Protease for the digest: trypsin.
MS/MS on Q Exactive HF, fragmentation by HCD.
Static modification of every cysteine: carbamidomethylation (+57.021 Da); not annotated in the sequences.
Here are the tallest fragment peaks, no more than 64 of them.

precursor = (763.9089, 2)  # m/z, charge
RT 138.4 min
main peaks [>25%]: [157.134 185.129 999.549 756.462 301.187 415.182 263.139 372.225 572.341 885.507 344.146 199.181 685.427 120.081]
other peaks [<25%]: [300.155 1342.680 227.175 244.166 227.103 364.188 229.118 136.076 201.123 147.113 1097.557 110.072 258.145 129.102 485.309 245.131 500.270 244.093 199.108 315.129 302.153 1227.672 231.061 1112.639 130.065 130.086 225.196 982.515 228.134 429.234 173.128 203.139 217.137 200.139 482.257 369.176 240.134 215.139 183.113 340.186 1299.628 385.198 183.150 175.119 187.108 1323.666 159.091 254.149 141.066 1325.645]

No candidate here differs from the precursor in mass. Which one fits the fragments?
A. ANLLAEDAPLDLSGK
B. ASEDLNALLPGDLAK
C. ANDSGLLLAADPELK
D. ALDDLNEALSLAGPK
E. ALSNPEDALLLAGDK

Answer: D
The counts of b and y ions that match are 2 for A, 1 for B, 1 for C, 15 for D and 3 for E.

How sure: 0.99
Assigned peaks: a2 157.134 | b2 185.129 | y10 999.549 | y8 756.462 | y3 301.187 | b4 415.182 | y4 372.225 | y6 572.341 | y9 885.507 | LDD internal 344.146 | y7 685.427 | b3 300.155 | y13 1342.680 | y2 244.166 | LD internal 229.118 | LS internal 201.123 | y1 147.113 | y1-H2O 129.102 | y5 485.309 | NE internal 244.093 | NEA internal 315.129 | DD internal 231.061 | y11 1112.639 | y1-NH3 130.086 | y10-NH3 982.515 | LN internal 228.134 | LS-CO internal 173.128 | LN-CO internal 200.139 | LS-H2O internal 183.113